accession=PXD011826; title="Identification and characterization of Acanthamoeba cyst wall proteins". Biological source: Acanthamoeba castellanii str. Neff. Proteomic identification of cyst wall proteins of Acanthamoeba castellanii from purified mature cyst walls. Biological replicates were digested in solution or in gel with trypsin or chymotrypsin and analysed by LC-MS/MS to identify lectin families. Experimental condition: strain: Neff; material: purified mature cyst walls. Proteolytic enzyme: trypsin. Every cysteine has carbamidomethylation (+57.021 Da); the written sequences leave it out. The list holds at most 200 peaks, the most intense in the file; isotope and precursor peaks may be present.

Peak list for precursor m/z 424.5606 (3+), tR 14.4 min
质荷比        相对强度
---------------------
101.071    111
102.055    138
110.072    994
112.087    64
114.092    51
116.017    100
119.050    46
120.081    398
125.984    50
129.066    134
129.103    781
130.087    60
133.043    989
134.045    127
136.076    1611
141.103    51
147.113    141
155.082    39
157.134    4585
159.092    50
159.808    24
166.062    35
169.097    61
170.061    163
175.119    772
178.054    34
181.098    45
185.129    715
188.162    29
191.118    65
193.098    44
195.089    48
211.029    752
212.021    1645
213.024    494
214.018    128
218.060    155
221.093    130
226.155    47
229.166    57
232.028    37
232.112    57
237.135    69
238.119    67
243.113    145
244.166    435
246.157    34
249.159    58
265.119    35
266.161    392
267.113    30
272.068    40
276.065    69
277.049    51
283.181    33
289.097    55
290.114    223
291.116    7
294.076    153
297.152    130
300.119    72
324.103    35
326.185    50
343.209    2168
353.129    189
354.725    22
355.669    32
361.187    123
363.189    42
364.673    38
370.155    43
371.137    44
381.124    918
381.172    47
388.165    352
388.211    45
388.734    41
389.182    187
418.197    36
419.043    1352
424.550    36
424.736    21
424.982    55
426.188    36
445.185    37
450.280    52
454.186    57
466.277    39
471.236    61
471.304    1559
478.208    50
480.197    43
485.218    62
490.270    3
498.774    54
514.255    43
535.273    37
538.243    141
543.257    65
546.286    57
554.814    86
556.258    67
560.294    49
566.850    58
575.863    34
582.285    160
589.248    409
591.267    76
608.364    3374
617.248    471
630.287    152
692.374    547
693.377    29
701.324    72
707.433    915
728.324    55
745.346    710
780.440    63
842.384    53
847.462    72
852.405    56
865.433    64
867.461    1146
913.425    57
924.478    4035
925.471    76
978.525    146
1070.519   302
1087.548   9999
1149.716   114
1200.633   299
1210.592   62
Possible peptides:
1. AIYGCVHKPAR: very high, 99%
Theoretical neutral mass: 1270.6605 Da
Precursor error: -0.4 ppm
Intensity explained: 71%
Bond coverage: 10 of 10
Organism: Acanthamoeba castellanii
Residues the ladder does not order: none
Annotation: 1087.548 -> y9 | 157.134 -> a2 | 924.478 -> y8 | 608.364 -> y5 | 343.209 -> y3 | 136.076 -> Imm-Y | 471.304 -> y4 | 867.461 -> y7 | 110.072 -> Imm-H | 133.043 -> Imm-C(cam) | 381.124 -> internal YGC | 707.433 -> y6 | 175.119 -> y1 | 185.129 -> b2 | 266.161 -> internal HK | 1070.519 -> y9-17 | 1200.633 -> y10 | 218.060 -> internal GC | 221.093 -> internal YG | 134.045 -> Imm-C(cam) 13C | 237.135 -> internal VH | 112.087 -> Imm-R-17 | 169.097 -> internal PA | 454.186 -> internal GCVH | 141.103 -> internal PA-28 | 326.185 -> y3-17 | 226.155 -> internal KP | 193.098 -> internal YG-28 | 363.189 -> y9^3 | 246.157 -> y2